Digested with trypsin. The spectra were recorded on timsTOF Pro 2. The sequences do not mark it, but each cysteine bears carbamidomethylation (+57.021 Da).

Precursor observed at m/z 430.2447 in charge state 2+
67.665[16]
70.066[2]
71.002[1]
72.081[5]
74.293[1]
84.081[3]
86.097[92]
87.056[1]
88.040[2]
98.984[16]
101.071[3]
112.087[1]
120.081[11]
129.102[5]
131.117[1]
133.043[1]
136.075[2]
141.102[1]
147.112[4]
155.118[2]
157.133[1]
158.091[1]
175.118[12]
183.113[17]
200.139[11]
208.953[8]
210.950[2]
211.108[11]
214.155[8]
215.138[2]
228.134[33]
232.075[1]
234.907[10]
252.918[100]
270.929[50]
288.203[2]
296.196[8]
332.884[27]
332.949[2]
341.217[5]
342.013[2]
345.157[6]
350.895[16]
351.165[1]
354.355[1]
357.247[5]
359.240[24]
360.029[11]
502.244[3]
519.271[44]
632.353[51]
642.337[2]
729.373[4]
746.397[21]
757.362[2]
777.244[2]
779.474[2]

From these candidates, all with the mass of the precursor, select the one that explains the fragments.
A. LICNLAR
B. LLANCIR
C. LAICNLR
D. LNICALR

Option D.

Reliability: 0.99
Ion assignments:
86.097 L/I immonium
632.353 y5
519.271 y4
228.134 b2
359.240 y3
746.397 y6
175.118 y1
211.108 b2-17
200.139 a2
345.157 int ICA
341.217 b3
729.373 y6-17
502.244 y4-17
288.203 y2
232.075 int CA
158.091 y1-17
87.056 N immonium
112.087 R-17 immonium
133.043 C(cam) immonium